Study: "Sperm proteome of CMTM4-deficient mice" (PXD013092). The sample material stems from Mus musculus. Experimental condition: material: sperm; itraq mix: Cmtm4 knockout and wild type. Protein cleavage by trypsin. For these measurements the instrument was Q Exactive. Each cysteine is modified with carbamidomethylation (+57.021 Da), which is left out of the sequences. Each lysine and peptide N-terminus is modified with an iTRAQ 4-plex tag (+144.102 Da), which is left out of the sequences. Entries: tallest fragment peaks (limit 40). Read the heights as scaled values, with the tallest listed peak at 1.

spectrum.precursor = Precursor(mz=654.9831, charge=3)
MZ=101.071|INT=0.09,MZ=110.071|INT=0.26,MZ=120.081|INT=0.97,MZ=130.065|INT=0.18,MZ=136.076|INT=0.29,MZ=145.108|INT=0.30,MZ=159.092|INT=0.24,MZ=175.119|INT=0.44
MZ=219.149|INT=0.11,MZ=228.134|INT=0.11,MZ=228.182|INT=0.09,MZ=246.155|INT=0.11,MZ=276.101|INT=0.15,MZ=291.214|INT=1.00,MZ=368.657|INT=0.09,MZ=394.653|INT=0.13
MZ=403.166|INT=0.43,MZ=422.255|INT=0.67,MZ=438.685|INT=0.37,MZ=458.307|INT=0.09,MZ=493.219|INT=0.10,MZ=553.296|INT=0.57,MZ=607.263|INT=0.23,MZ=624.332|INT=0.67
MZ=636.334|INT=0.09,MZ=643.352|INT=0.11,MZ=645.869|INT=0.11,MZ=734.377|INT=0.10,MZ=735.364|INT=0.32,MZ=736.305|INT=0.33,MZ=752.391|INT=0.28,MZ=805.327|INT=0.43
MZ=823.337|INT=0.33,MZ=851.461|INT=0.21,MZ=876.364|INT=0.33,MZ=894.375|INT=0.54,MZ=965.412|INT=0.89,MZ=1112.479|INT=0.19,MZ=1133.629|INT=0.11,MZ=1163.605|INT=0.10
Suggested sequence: SCTNESAAFVQAMMK
ID confidence: 0.99
Alternative assignments: none found
Modifications: only the fixed ones
Molecular formula: C76[13C]6H135N21[15N]2O26S3
Theoretical neutral mass: 1961.9253 Da
Mass error: +1.1 ppm
Protein match: Carnitine O-palmitoyltransferase 1, muscle isoform (Cpt1b, Q924X2)
Location: 607-621
Order taken from the database: S1-T3
Assigned peaks: 101.071: immonium Q | 120.081: immonium F | 145.108: whole tag | 228.134: int. VQ | 291.214: y_1 | 422.255: y_2 | 493.219: b_3 | 553.296: y_3 | 607.263: b_4 | 624.332: y_4 | 735.364: y_5-NH3 | 736.305: b_5 | 752.391: y_5 | 805.327: b_6-H2O | 823.337: b_6 | 851.461: y_6 | 876.364: b_7-H2O | 894.375: b_7 | 965.412: b_8 | 1112.479: b_9